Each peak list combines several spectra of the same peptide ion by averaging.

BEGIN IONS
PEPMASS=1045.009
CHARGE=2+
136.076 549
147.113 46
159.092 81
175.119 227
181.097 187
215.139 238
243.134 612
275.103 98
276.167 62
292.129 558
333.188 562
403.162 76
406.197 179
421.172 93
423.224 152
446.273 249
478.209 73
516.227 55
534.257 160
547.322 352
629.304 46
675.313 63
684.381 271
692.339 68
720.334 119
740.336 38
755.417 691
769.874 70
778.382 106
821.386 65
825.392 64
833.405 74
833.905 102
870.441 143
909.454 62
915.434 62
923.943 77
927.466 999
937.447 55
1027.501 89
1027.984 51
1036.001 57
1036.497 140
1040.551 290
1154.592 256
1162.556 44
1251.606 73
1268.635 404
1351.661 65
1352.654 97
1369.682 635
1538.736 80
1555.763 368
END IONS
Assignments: imm. Y = 136.076, imm. W = 159.092, y1 = 175.119, a2 = 215.139, b2 = 243.134, y2 = 276.167, YQ internal = 292.129, y3 = 333.188, EYQ-H2O internal = 403.162, b3 = 406.197, EYQ internal = 421.172, y4 = 446.273, YQW internal = 478.209, WTNN internal = 516.227, b4 = 534.257, y5 = 547.322, y6 = 684.381, a5 = 692.339, b5 = 720.334, y7 = 755.417, y14-NH3^2 = 769.874, y14^2 = 778.382, b6 = 821.386, y15-H2O^2 = 833.405, y15-NH3^2 = 833.905, y8 = 870.441, y9-H2O = 909.454, y16-NH3^2 = 915.434, y16^2 = 923.943, y9 = 927.466, prec-H2O^2 = 1036.001, prec-NH3^2 = 1036.497, y10 = 1040.551, y11 = 1154.592, b9 = 1162.556, y12-NH3 = 1251.606, y12 = 1268.635, y13-H2O = 1351.661, y13-NH3 = 1352.654, y13 = 1369.682, y14-NH3 = 1538.736, y14 = 1555.763
Call: LEYQWTNNIGDAHTIGTR (prob. 0.99)
Chemical formula: C91H137N27O30
Theoretical neutral mass: 2088.0025 Da
Intensity explained: 91%
Bond coverage: 16 of 17
Source protein: Outer membrane protein A (ompA, P0A910)
Protein positions: 160-177
Organism: Escherichia coli
Order not shown by the fragments: L1-E2

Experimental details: Sample: Escherichia coli. Fragmentation = HCD.